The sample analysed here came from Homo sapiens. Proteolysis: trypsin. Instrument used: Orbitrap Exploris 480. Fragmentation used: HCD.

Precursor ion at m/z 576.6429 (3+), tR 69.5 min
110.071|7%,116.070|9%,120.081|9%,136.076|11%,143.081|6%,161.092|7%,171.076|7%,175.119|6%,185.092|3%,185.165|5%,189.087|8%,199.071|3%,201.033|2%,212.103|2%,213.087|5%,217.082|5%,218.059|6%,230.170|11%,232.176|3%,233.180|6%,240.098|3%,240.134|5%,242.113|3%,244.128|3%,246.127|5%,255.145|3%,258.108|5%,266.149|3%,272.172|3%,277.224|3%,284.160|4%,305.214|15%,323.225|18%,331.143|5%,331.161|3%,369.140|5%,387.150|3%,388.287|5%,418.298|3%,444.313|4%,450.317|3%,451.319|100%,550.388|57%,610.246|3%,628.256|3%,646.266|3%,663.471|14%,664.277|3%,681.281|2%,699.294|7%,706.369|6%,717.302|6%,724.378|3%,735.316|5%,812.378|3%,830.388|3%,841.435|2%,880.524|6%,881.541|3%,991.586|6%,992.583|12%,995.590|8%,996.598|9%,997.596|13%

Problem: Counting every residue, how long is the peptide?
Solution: The peptide is 14 residues long.

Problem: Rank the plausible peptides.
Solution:
1. STSESTAALGC[Carbamidomethyl]LVK[TMTpro], probability 99%

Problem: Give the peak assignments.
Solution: y1 (451.319), y2 (550.388), intact tag (305.214), y3 (663.471), b2 (189.087), b2-18 (171.076), a2 (161.092), int(AA) (143.081), int(GC[Carbamidomethyl]) (218.059), y5 (880.524), b8-18 (717.302), b3-18 (258.108), b8 (735.316), int(LGC[Carbamidomethyl]) (331.143), int(SE) (217.082), b4-18 (387.150), int(STAA) (331.161), b7-18 (646.266), int(SE-18) (199.071), b7 (664.277), b9-18 (830.388), int(TAA) (244.128)

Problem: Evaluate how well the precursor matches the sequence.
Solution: Computed m/z 576.6438, giving -1.6 ppm error.

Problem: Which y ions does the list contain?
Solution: y1, y2, y3 and y5.

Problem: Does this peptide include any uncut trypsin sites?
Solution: There are none.